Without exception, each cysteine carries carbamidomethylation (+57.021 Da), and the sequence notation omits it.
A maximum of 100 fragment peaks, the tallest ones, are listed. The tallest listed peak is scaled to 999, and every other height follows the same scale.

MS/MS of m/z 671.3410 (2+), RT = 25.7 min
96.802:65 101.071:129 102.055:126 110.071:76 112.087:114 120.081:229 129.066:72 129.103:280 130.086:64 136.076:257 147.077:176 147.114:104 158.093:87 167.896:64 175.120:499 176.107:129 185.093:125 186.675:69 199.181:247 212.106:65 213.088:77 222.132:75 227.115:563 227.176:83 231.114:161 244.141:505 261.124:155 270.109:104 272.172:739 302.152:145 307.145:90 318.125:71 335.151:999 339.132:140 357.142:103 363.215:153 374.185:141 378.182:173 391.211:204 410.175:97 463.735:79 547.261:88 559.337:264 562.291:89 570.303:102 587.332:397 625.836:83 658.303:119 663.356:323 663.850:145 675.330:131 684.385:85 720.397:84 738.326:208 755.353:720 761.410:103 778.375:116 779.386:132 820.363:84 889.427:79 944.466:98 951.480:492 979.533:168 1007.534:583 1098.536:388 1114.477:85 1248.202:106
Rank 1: SRFPVPPPECR
Assignment confidence: secure, 99%
Formula: C59H92N18O16S | Calculated monoisotopic mass: 1340.6659 Da | Matched intensity: 55% | Cleavages seen: 6 of 10 | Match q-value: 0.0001 | Neutral mass: 1340.667 Da | Order taken from the database: S1-R2, P4-V5, P7-E9
Peak labels: 335.151 y(2); 755.353 y(6); 1007.534 b(9); 227.115 b(2)-NH3; 244.141 b(2); 175.120 y(1); 951.480 y(8); 587.332 b(5); 1098.536 y(9); 559.337 a(5); 120.081 F immonium; 738.326 y(6)-NH3; 391.211 b(3); 378.182 y(6)^2+; 363.215 a(3); 374.185 b(3)-NH3; 102.055 E immonium; 658.303 y(5); 112.087 R-NH3 immonium; 570.303 b(5)-NH3; 158.093 y(1)-NH3; 684.385 b(6); 318.125 y(2)-NH3

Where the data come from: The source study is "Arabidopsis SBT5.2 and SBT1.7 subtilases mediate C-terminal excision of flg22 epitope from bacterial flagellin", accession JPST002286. Peptides were produced with trypsin as the protease. Acquired on Q Exactive with HCD.